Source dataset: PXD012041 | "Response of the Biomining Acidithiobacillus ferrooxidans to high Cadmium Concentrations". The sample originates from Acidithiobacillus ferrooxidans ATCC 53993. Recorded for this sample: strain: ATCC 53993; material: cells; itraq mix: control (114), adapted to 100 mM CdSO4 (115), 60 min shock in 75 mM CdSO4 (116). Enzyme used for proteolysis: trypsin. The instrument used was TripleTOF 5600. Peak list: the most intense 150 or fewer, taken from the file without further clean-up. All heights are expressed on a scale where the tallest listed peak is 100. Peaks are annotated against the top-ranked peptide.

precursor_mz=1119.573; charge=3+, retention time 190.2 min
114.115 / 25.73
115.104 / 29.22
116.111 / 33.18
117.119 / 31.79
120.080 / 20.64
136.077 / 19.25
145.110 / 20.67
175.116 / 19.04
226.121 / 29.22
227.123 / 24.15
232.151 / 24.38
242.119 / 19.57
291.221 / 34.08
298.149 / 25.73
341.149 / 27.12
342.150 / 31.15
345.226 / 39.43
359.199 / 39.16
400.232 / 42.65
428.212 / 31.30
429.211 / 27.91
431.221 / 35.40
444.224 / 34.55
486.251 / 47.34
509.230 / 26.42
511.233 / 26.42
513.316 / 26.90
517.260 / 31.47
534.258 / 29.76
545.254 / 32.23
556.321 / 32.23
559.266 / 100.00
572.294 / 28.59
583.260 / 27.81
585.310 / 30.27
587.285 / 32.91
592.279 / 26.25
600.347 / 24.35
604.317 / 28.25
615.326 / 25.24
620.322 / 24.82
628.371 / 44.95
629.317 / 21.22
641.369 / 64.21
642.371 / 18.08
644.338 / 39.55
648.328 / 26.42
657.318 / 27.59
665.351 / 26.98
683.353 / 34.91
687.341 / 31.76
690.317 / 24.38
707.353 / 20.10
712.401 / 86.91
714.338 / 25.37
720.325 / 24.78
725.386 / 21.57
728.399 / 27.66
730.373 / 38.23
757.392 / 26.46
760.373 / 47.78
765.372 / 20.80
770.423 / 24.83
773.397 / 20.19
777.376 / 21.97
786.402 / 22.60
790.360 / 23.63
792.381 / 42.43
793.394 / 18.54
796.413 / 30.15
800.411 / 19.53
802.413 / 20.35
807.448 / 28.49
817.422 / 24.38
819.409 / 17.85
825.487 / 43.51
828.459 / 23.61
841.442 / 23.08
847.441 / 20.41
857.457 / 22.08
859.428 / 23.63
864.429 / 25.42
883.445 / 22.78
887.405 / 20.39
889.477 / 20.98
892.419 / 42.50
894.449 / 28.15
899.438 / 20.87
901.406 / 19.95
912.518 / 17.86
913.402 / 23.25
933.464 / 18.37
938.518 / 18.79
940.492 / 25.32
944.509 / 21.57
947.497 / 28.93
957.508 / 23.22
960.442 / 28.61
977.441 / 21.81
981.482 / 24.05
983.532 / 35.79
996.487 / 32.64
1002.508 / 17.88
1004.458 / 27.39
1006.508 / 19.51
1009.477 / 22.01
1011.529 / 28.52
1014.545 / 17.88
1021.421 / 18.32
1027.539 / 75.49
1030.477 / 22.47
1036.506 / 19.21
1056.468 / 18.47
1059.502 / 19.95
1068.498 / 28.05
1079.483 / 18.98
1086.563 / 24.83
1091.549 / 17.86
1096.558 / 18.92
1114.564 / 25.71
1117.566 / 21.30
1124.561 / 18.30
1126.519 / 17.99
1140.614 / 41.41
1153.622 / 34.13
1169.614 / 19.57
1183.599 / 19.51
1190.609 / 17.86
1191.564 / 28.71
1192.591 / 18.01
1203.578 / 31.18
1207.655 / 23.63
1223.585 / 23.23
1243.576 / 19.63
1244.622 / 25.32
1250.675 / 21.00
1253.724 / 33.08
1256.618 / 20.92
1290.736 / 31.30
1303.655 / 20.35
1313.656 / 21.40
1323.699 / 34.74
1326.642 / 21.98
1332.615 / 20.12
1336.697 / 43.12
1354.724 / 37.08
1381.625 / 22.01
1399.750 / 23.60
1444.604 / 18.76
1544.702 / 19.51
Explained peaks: 114.12 -> reporter, 115.10 -> reporter, 116.11 -> reporter, 117.12 -> reporter, 120.08 -> Imm-F, 145.11 -> intact tag, 345.23 -> b2, 513.32 -> b4, 559.27 -> y5, 641.37 -> b6, 642.37 -> b6 isotope, 712.40 -> b7, 825.49 -> b8, 828.46 -> y8, 912.52 -> b9, 1027.54 -> b10, 1140.61 -> b11, 1223.59 -> y12-17, 1253.72 -> b12
Putative peptide: (itraq4)-SIPAAGAISDLLTPGFGWSMEEGPVGIPQDSI
Confidence in the match: probable, 90%
Mods: an iTRAQ 4-plex tag on the N-terminus | Chemical formula: C148[13C]3H234N35[15N]O48S | Matched intensity: 18% | Cleavages seen: 11 of 31 | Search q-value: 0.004 | Taxon: Acidithiobacillus ferrooxidans | Observed mass: 3355.697 Da | Order not shown by the fragments: S1-I2, P3-A4, A5-G6, T13-P24, V25-I27, P28-I32